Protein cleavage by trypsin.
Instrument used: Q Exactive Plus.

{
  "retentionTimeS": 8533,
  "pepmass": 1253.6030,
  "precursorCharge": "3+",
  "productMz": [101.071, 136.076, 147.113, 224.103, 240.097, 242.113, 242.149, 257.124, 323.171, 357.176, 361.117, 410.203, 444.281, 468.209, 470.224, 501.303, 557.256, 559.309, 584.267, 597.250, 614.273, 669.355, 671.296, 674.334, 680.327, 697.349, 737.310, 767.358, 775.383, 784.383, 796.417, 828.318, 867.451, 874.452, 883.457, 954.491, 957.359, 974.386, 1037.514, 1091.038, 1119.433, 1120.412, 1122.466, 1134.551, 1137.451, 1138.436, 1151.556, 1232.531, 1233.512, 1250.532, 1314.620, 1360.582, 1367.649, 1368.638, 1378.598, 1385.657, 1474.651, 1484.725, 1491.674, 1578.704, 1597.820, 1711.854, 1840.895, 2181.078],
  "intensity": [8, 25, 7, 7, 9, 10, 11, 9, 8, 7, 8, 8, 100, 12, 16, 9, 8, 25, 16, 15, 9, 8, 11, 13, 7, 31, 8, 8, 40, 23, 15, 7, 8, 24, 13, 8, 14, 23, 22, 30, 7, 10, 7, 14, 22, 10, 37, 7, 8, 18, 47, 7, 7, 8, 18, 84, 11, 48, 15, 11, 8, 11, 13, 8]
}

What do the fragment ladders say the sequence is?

Precursor (3+) at m/z 1253.6030: neutral mass 3757.787 Da.

y series, C-terminal end first, starting from the mass of water plus a proton (19.018):
y1 147.113: +128.095 = K
y 444.281: +297.168 = an open gap
y 559.309: +115.028 = D
y 674.334: +115.025 = D
y 775.383: +101.049 = T
y 874.452: +99.069 = V
y 1037.514: +163.062 = Y
y 1151.556: +114.042 = N
y 1314.620: +163.064 = Y
y 1385.657: +71.037 = A
y 1484.725: +99.068 = V
y 1597.820: +113.095 = L/I
y 1711.854: +114.034 = N
y 1840.895: +129.041 = E
y 2181.078: +340.183 = an open gap
Subtract the last y ion from the whole peptide (MH+): 1577.72 = an open gap

b series (read from the N-terminus; start 1.007, a proton):
b2 257.124: +256.117 = tentatively Q + Q
b 614.273: +357.149 = an open gap
b 974.386: +360.113 = an open gap
b 1137.451: +163.065 = Y
b 1250.532: +113.081 = L/I
b 1378.598: +128.066 = Q
b 1491.674: +113.076 = L/I
b 1578.704: +87.030 = S

Partial sequence: {256.117}{357.149}{360.113}YLQLS{340.183}ENLVAYNYVTDD{297.168}K. L = Leu or Ile.

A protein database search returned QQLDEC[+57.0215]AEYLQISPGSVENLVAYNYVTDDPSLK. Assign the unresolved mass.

QQ accounts for the 256.117 gap (calc. 256.117).
LDE accounts for the 357.149 gap (calc. 357.154).
C[+57.0215]AE accounts for the 360.113 gap (calc. 360.110).
PGSV accounts for the 340.183 gap (calc. 340.175).
PSL accounts for the 297.168 gap (calc. 297.169).
Whole peptide: calculated 3757.767 Da, measured 3757.787.

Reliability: 90%
Explained peaks:
* 147.113 = y1
* 444.281 = y4
* 559.309 = y5
* 674.334 = y6
* 775.383 = y7
* 874.452 = y8
* 1037.514 = y9
* 1151.556 = y10
* 1314.620 = y11
* 1385.657 = y12
* 1484.725 = y13
* 1597.820 = y14
* 1711.854 = y15
* 1840.895 = y16
* 2181.078 = y20
* 1091.038 = y20++
* 1134.551 = y21++
* 257.124 = b2
* 614.273 = b5
* 974.386 = b8
* 1137.451 = b9
* 1250.532 = b10
* 1378.598 = b11
* 1491.674 = b12
* 1578.704 = b13
* 1367.649 = y12-H2O
* 1368.638 = y12-NH3
* 240.097 = b2-NH3
* 468.209 = b4-NH3
* 597.250 = b5-NH3
* 828.318 = b7-NH3
* 957.359 = b8-NH3
* 1119.433 = b9-H2O
* 1232.531 = b10-H2O
* 1233.512 = b10-NH3
* 1360.582 = b11-H2O
* 1474.651 = b12-NH3
* 101.071 = a1
* 224.103 = int. SPG-H2O
* 242.113 = int. SPG
* 242.149 = int. QL
* 357.176 = int. QLD
* 361.117 = int. EC[+57.0215]A
* 470.224 = int. PGSVE
* 584.267 = int. PGSVEN
* 136.076 = imm Y